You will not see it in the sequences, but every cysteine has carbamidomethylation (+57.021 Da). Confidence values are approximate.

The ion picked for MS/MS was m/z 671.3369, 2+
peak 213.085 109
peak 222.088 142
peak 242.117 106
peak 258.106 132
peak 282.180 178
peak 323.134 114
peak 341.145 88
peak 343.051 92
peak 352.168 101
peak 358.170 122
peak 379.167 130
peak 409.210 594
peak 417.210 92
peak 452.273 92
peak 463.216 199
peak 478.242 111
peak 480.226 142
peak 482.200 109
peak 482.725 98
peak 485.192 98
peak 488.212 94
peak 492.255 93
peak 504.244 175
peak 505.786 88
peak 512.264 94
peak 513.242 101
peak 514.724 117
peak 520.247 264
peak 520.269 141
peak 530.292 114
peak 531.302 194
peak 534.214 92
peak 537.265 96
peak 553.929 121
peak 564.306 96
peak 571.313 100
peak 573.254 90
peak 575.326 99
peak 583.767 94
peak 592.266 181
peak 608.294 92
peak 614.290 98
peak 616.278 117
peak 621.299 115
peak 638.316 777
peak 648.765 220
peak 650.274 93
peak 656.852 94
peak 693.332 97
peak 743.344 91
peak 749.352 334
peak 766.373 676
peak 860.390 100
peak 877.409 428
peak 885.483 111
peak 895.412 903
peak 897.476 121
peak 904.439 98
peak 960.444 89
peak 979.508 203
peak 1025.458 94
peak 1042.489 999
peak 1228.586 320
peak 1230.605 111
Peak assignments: [(409.210, "y3+ +FDK"), (537.265, "y4+ +Q"), (638.316, "y5+ +T"), (766.373, "y6+ +Q"), (895.412, "y7+ +E"), (1042.489, "y8+ +F"), (1228.586, "y10+ +SV"), (520.247, "y4-NH3+"), (621.299, "y5-NH3+"), (749.352, "y6-NH3+"), (877.409, "y7-H2O+"), (1025.458, "y8-NH3+"), (282.180, "b3-H2O+"), (358.170, "int(QTQ)"), (463.216, "int(SVFE)"), (504.244, "int(VFEQ)")]
Possible peptides:
1) LSVFEQTQFDK [very strong]
Chemical formula: C61H92N14O20
Monoisotopic mass: 1340.6612 Da
Error: -1.5 ppm
Share of listed intensity explained: 54%
Protein match: Uncharacterized protein C4C3.09 (SPBC4C3.09, O43062)
Position in protein: 169-179
Taxon: Schizosaccharomyces pombe
Neutral mass: 1340.659 Da

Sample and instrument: The sample was taken from Schizosaccharomyces pombe 927. Anti-cMyc immunoprecipitation from mitochondria (Mg2+), short SDS-PAGE migration, Coomassie staining, in-gel trypsin digestion; nanoElute C18 Aurora column 100 min gradient, timsTOF Pro PASEF DDA, m/z 100-1700. Sample details: material: mitochondria; extract: anti-cMyc immunoprecipitate. The proteins were cleaved with trypsin. The measurements were made on timsTOF Pro.